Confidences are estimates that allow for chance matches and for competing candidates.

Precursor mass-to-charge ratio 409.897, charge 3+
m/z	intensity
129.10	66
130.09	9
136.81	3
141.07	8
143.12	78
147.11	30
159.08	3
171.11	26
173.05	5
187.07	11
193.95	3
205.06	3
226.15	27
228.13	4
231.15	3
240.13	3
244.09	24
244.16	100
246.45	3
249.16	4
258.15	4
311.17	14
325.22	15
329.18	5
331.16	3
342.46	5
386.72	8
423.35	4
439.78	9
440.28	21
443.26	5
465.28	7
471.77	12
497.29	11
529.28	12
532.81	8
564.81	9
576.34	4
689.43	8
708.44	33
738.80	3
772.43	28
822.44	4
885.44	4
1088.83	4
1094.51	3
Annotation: 129.10 is y1-H2O; 130.09 is y1-NH3; 143.12 is a2; 147.11 is y1; 159.08 is int(AD-CO); 171.11 is b2; 173.05 is int(DG); 187.07 is int(AD); 205.06 is int(GM(ox)); 226.15 is y2-H2O; 228.13 is int(GLG); 244.09 is int(ADG); 244.16 is y2; 258.15 is a3; 325.22 is y3-H2O; 386.72 is y7++; 439.78 is y9-CH4SO++; 440.28 is y4; 443.26 is y8++; 471.77 is y9++; 497.29 is y10-CH4SO++; 529.28 is y10++; 532.81 is y11-CH4SO++; 564.81 is y11++; 708.44 is y7-CH4SO; 772.43 is y7; 885.44 is b9
What it could be:
- VADGLGM(ox)KPVPK (prob. 99%)
Chemical formula: C54H94N14O16S
Explained intensity: 86%

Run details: Enzymatic digestion was performed using trypsin. Recorded on Q Exactive. Fragment peaks have been charge-reduced to 1+ wherever their charge could be determined.